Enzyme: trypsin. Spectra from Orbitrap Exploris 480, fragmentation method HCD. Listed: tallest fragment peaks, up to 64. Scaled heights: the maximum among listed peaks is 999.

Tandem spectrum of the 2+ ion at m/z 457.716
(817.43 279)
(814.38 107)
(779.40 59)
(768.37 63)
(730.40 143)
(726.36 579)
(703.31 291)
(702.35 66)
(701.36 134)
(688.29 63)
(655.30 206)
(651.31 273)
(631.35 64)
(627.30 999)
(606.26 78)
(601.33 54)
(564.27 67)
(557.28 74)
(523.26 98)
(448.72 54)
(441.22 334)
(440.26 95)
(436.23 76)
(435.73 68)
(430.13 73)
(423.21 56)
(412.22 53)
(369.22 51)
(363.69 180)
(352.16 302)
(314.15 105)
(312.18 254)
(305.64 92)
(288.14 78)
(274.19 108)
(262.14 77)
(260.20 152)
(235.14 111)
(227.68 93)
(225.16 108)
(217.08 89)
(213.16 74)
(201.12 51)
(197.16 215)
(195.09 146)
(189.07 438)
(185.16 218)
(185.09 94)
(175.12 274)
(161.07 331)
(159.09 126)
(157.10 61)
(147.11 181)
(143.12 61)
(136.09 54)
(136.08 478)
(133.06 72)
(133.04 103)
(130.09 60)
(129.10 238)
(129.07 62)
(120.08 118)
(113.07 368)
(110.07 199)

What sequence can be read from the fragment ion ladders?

The neutral mass of the precursor (m/z 457.716, 2+) is 913.417 Da.

From a start of water plus a proton (19.018), the y ions read from the C-terminal end:
y1 175.12: +156.10 = R
y2 312.18: +137.06 = H
y3 441.22: +129.04 = E
y4 627.30: +186.08 = W
y5 726.36: +99.06 = V
Final y -> MH+: 188.06 = possibly G + M, or S + T

The b-ion series, read from the N-terminus, with a start of 1.007 (one proton):
b2 189.07: +188.06 = possibly G + M, or S + T
b3 288.14: +99.07 = V

That gives [gap 188.06]VWEHR; these steps do not settle the rest.

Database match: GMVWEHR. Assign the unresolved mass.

188.06: GM, 188.062 by calculation
Calculated mass 913.423 Da; observed 913.417 Da.

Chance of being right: 0.95
Ions assigned: 175.12 (y1), 312.18 (y2), 441.22 (y3), 627.30 (y4), 314.15 (y4^2), 726.36 (y5), 363.69 (y5^2), 189.07 (b2), 288.14 (b3), 423.21 (y3-H2O), 305.64 (y4-NH3^2), 161.07 (a2), 110.07 (imm(H)), 159.09 (imm(W))